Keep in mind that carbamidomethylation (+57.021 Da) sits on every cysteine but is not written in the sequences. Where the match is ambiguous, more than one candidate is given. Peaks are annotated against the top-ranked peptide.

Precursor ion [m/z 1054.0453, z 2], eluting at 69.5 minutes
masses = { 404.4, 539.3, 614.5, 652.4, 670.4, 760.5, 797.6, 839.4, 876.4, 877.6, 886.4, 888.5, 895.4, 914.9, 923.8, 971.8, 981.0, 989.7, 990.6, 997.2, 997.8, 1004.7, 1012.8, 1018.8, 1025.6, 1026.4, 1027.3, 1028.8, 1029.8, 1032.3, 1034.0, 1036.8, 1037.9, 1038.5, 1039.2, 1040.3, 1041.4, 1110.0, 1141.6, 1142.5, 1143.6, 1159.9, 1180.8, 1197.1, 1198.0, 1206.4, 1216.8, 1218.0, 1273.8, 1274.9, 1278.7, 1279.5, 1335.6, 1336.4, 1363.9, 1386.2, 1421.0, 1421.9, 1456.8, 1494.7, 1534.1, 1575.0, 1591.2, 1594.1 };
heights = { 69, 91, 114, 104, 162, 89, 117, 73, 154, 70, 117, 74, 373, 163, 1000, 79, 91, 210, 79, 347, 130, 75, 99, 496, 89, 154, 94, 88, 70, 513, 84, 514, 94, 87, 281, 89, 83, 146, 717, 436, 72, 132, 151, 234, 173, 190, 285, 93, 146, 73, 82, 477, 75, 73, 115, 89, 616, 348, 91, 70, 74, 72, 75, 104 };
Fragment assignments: [(404.4, "y3 +KKE"), (760.5, "y6 +QVE"), (888.5, "y7 +Q"), (989.7, "y8 +T"), (1159.9, "y10 +GL"), (1216.8, "y11 +G"), (1363.9, "y12 +F"), (1421.0, "y13 +G"), (1534.1, "y14 +I"), (1591.2, "y15 +G"), (895.4, "y17++ +PT"), (923.8, "y18++ +G"), (997.2, "y19++ +F"), (1575.0, "b16"), (614.5, "y5-H2O"), (914.9, "y18-H2O++"), (670.4, "b7-NH3"), (990.6, "y8 13C"), (1218.0, "y11 13C"), (1421.9, "y13 13C")]
Top hit: NFGPTGIGFGGLTQQVEKKE (99%)
Molecular formula: C94H147N25O30; Monoisotopic mass: 2106.0746 Da; Precursor mass error: +0.7 ppm; Matched intensity: 38%; Bond coverage: 14 of 19; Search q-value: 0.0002; Organism: Mus musculus; Stretches of unproven order: P4-T5, G11-L12, Q15-V16, K18-E20

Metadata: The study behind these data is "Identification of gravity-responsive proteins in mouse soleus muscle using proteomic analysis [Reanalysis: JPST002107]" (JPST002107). This sample is of Mus musculus origin. Proteolysis was carried out with trypsin. Measured on LTQ Orbitrap Elite (CID). Expect fragment mass errors of up to 0.5 m/z.